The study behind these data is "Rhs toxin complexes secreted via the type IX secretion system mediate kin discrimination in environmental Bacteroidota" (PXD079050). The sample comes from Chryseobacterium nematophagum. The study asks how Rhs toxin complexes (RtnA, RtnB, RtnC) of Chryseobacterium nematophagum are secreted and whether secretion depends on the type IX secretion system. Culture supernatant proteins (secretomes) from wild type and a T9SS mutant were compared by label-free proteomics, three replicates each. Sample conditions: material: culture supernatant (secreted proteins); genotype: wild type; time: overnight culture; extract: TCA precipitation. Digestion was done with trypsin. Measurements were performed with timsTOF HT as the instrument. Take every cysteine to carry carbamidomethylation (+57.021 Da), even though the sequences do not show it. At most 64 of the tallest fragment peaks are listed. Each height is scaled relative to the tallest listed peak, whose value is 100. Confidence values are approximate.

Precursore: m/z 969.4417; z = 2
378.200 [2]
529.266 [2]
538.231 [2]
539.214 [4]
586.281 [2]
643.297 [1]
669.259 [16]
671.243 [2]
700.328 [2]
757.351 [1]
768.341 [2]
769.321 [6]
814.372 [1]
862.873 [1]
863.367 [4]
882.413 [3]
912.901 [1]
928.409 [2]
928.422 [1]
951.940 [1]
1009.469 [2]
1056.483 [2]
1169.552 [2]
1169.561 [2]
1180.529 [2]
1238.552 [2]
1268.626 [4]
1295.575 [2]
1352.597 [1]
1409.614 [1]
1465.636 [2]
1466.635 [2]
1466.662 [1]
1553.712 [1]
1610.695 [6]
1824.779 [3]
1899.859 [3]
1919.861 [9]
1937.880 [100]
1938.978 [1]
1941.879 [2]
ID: no peptide assigned
Neutral mass: 1936.869 Da